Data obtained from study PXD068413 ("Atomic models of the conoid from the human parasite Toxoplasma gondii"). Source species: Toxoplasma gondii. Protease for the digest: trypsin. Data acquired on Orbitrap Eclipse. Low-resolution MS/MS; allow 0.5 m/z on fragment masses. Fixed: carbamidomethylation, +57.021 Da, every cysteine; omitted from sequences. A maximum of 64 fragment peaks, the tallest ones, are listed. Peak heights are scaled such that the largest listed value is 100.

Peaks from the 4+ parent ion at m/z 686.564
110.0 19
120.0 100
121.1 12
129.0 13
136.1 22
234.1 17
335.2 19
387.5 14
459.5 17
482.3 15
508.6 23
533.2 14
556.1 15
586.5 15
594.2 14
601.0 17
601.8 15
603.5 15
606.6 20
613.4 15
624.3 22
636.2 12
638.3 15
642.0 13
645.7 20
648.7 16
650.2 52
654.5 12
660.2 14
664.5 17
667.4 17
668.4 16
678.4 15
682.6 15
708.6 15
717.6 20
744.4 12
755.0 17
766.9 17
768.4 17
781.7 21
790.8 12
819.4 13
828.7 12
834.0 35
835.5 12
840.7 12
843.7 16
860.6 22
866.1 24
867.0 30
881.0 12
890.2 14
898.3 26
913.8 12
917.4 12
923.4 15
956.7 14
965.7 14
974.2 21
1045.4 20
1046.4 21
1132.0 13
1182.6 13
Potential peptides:
#1 FPGTHDFFDFVHNHGGYTNAFTSK (confidence 0.99)
Chemical formula: C128H167N33O36 | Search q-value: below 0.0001 | Protein match: Rhoptry metalloprotease toxolysin TLN1 (TLN1, S8G9G0) | Location: 139-162 | Observed mass: 2742.227 Da
Assigned peaks:
| m/z | ion |
|---|---|
| 110.0 | immonium H |
| 120.0 | immonium F |
| 129.0 | y1-H2O |
| 136.1 | immonium Y |
| 234.1 | y2 |
| 335.2 | y3 |
| 482.3 | y4 |
| 606.6 | b10^2 |
| 648.7 | y12^2 |
| 650.2 | y6-NH3 |
| 667.4 | y6 |
| 717.6 | y13^2 |
| 766.9 | y14^2 |
| 768.4 | y7 |
| 834.0 | y22^3 |
| 840.7 | y15^2 |
| 1045.4 | y10 |
| 1046.4 | b9-H2O |
| 1132.0 | b20^2 |
| 1182.6 | y11 |